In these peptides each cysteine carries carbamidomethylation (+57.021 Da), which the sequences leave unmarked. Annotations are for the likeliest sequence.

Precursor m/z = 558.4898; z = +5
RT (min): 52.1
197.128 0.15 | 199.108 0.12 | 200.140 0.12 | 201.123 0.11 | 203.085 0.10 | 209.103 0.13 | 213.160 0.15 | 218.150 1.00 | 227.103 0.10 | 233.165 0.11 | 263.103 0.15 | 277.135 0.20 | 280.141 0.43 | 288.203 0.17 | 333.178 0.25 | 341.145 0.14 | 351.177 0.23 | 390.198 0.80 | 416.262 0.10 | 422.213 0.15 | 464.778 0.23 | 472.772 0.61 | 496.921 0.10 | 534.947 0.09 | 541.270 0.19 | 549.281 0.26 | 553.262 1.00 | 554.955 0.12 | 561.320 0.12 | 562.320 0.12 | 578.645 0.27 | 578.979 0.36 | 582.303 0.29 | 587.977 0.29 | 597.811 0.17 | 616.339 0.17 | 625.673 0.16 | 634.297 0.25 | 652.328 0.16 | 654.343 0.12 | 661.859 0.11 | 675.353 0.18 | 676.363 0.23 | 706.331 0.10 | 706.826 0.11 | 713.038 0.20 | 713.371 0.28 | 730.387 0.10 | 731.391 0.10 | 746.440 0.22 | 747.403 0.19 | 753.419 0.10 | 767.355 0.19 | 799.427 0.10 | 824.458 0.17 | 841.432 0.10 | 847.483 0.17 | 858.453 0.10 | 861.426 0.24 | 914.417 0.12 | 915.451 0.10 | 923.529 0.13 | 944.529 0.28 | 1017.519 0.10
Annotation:
- y(2), 218.150
- y(3), 333.178
- y(4), 390.198
- y(5), 553.262
- y(5)++, 277.135
- y(6), 652.328
- y(7), 767.355
- y(8), 914.417
- b(3), 280.141
- b(4), 351.177
- b(5), 422.213
- b(11)++, 541.270
- b(12)++, 597.811
- b(13)++, 661.859
- b(16)+++, 554.955
- b(17)+++, 587.977
- b(18)+++, 625.673
- b(20)+++, 713.038
- y(2)-H2O, 200.140
- y(2)-NH3, 201.123
- b(8)-H2O, 675.353
- int PE-CO, 199.108
- int AH, 209.103
- int VL, 213.160
- int PE, 227.103
- int FD, 263.103
- int PEN, 341.145
- b(20)+++ isotope, 713.371
Peptide call: AAHAAGLTHHNIKPENVLFDVYGN(deam)AK
Reliability: 0.98
Mods: deamidation on N24
Calculated monoisotopic mass: 2787.4093 Da
Precursor mass error: +1.2 ppm
Explained intensity: 54%
Bond coverage: 15 of 25
Taxon: Myxococcus xanthus
Measured neutral mass: 2787.413 Da
Residues the ladder does not order: A1-H3, G6-N11, P14-N16, A25-K26

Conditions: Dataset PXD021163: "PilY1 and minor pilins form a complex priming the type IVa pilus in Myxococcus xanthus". Sample from Myxococcus xanthus DK 1622. Experimental condition: strain: DK1622 derivative. Protease: trypsin. Instrument for these spectra: Q Exactive.